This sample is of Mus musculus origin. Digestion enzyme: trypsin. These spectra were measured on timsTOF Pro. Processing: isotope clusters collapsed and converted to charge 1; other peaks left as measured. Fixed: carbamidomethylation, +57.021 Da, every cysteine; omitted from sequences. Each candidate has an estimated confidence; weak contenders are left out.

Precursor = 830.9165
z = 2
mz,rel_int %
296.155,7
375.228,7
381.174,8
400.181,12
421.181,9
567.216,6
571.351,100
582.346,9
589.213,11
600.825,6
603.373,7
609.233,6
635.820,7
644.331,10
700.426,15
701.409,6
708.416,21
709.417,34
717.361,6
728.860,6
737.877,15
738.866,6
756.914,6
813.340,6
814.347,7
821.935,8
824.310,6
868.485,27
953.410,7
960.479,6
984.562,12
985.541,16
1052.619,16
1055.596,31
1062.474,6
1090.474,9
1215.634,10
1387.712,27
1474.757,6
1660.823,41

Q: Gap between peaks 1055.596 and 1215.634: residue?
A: The distance between the peaks is 160.038, which fits the residue mass of cysteine (C) with carbamidomethylation, 160.031.

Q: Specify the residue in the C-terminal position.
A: Arginine (R)

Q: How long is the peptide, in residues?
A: Number of residues: 14.

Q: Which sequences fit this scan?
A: WSTACAYLHPVLSR 0.99

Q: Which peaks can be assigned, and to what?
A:
* 571.351 = y5
* 1660.823 = precursor
* 1055.596 = y9
* 1387.712 = y12
* 708.416 = y6
* 737.877 = y13++
* 984.562 = y8
* 1215.634 = y10
* 1090.474 = b9
* 375.228 = y3
* 953.410 = b8
* 728.860 = y13-H2O++
* 1474.757 = y13
* 1062.474 = a9

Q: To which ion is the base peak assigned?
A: m/z 571.351 represents y5, namely the last 5 residues (PVLSR), charge 1+.

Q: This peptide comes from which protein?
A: Choline dehydrogenase, mitochondrial (Chdh, Q8BJ64), residues 240 to 253.

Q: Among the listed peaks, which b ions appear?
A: b8 and b9.

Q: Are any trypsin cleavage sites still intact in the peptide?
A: Zero missed sites.